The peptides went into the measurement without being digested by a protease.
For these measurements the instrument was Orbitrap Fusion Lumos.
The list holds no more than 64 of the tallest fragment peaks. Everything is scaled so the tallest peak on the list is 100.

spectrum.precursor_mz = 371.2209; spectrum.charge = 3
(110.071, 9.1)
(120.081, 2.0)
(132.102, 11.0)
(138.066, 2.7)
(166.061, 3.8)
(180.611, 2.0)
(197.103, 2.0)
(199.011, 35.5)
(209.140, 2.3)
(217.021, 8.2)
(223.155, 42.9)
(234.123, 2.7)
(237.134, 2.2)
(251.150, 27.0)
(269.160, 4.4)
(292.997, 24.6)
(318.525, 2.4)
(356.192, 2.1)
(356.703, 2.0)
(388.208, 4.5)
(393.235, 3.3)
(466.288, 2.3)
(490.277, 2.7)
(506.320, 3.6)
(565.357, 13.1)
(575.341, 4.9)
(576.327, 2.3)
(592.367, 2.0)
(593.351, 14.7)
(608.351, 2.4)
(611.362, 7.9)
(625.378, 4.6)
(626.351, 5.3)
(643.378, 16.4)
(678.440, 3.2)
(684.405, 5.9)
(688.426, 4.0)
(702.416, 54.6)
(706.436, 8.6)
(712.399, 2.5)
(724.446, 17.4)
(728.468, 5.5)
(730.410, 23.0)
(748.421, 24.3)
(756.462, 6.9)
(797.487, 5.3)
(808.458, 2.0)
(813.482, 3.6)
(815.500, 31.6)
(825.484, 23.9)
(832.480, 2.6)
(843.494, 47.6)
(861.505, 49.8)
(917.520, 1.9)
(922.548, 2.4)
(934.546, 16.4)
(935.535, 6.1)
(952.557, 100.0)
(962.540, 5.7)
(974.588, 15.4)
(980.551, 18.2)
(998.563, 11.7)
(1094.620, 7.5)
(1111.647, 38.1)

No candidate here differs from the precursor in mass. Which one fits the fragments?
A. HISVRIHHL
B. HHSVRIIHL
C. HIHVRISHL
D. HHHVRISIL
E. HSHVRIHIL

Chosen: C (HIHVRISHL).

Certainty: 0.99
Assigned peaks: immonium H at 110.071, y1+ at 132.102, a2+ at 223.155, b2+ at 251.150, y2+ at 269.160, y3+ at 356.192, b3+ at 388.208, internal HVR at 393.235, internal IHVR at 506.320, y5-NH3+ at 608.351, y5+ at 625.378, b5-NH3+ at 626.351, b5+ at 643.378, y6-H2O+ at 706.436, y6+ at 724.446, a6+ at 728.468, b6+ at 756.462, a7+ at 815.500, b7-H2O+ at 825.484, b7+ at 843.494, y7+ at 861.505, a8+ at 952.557, b8-H2O+ at 962.540, y8+ at 974.588, b8+ at 980.551, parent+ at 1111.647